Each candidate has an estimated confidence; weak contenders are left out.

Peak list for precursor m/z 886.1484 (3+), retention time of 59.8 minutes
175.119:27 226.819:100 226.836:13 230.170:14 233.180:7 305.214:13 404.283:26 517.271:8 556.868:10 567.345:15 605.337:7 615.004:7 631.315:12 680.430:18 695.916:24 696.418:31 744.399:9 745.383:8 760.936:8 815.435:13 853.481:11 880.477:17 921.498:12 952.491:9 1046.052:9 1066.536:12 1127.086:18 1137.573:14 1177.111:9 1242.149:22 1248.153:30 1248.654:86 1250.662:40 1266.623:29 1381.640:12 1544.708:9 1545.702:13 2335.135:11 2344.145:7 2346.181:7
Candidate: [TMTpro]-VYLK[TMTpro]YDEAGGHAINNIDR (near certain, 99%)
PTMs: a TMTpro tag on the N-terminus and a TMTpro tag on K4 | Chemical formula: C106[13C]14H188N28[15N]4O35 | Monoisotopic mass: 2655.4266 Da | Mass error: -1.2 ppm | Explained intensity: 47% | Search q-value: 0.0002
Marked peaks: y1 175.119, intact tag 305.214, b1 404.283, y4 517.271, b4²⁺ 556.868, b2 567.345, y5 631.315, b3 680.430, b6²⁺ 695.916, b6²⁺ 13C 696.418, y6 744.399, y7 815.435, precursor-NH3³⁺ 880.477, b11²⁺ 921.498, y8 952.491, y10 1066.536, y17²⁺ 1127.086, y11 1137.573, y12 1266.623, y13 1381.640, y14 1544.708, y14 13C 1545.702

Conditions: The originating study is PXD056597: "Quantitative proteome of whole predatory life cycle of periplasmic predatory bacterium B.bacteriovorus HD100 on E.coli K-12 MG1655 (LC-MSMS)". The sample derives from Bdellovibrio bacteriovorus HD100. Sample conditions: strain: HD100 and K-12 MG1655; material: cell pellet; genotype: wild type; medium: Ca/HEPES buffer. The digesting enzyme was trypsin. Spectra from Orbitrap Fusion Lumos.